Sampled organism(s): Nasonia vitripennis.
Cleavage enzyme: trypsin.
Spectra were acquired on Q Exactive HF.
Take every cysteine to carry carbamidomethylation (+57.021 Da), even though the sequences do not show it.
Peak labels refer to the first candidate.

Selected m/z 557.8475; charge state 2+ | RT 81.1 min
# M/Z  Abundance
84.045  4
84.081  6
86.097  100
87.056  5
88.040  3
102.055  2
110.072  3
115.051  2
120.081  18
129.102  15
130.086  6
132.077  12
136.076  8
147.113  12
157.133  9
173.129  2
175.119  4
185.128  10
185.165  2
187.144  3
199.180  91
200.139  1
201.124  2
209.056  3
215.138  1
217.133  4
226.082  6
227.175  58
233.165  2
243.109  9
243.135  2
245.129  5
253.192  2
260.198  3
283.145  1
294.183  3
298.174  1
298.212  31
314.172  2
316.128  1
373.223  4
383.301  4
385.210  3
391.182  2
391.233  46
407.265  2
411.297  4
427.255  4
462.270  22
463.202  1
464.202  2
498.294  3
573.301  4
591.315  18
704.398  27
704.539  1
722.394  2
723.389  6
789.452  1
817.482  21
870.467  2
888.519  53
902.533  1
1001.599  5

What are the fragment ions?
| m/z | ion |
|---|---|
| 147.11 | y1 +K |
| 294.18 | y2 +F |
| 391.23 | y3 +P |
| 462.27 | y4 +A |
| 591.32 | y5 +E |
| 704.40 | y6 +I |
| 817.48 | y7 +L |
| 888.52 | y8 +A |
| 1001.60 | y9 +L |
| 227.18 | b2 +LL |
| 298.21 | b3 +A |
| 411.30 | b4 +L |
| 129.10 | y1-H2O |
| 130.09 | y1-NH3 |
| 373.22 | y3-H2O |
| 573.30 | y5-H2O |
| 199.18 | a2 |
| 383.30 | a4 |
| 157.13 | internal LA-CO |
| 185.13 | internal LA |
| 215.14 | internal IE-CO |
| 217.13 | internal PF-CO |
| 243.14 | internal IE |
| 245.13 | internal PF |
| 314.17 | internal IEA |
| 427.26 | internal ALIE |
| 84.05 | immonium E-H2O |
| 84.08 | immonium K-NH3 |
| 86.10 | immonium L/I |
| 102.06 | immonium E |
| 120.08 | immonium F |

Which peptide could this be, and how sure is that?
1) LLALIEAPFK [confident, 99%]

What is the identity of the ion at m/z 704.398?
m/z 704.398 is due to y6, that is, the last 6 residues (IEAPFK), charge 1+.